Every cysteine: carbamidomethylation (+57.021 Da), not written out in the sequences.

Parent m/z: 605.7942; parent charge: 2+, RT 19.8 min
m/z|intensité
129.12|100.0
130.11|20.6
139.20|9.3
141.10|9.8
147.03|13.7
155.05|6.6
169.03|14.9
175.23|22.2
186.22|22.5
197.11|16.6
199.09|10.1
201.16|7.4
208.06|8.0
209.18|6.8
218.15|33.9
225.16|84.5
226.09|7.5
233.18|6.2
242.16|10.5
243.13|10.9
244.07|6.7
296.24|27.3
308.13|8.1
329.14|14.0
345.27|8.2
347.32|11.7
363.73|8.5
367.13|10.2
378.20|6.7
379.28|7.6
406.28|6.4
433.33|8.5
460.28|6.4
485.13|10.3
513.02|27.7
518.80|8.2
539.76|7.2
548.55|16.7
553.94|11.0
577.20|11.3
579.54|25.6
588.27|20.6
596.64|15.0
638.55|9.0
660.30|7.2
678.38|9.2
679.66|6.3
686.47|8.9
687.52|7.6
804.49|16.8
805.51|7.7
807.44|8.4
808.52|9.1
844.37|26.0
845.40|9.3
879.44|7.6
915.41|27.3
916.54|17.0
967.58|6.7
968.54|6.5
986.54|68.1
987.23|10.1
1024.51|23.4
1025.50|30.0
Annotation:
y1	175.23
y6	686.47
y8	844.37
y9	915.41
y10	986.54
b2	225.16
b3	296.24
b4	367.13
b9	808.52
b5-H2O	406.28
a2	197.11
a10	879.44
precursor-H2O^2	596.64
y8 M+1	845.40
y9 M+1	916.54
Possible identities:
  SHAAGTGPEVER 99%
Chemical formula: C49H79N17O19
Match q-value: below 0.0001
Protein match: Histidine ammonia-lyase (hutH, A0QRN7)
Location: 85-96
Organism: Mycolicibacterium smegmatis
Precursor neutral mass: 1209.574 Da

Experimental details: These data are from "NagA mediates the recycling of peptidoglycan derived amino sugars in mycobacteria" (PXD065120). This sample is of Mycolicibacterium smegmatis origin. Recorded for this sample: material: whole cells; medium: Middlebrook 7H9; time: mid-exponential phase (OD600 0.8); genotype: nagA deletion mutant. The peptides come from proteins digested with trypsin. The instrument was Orbitrap Fusion. Fragment masses are of low resolution, good to about 0.5 m/z.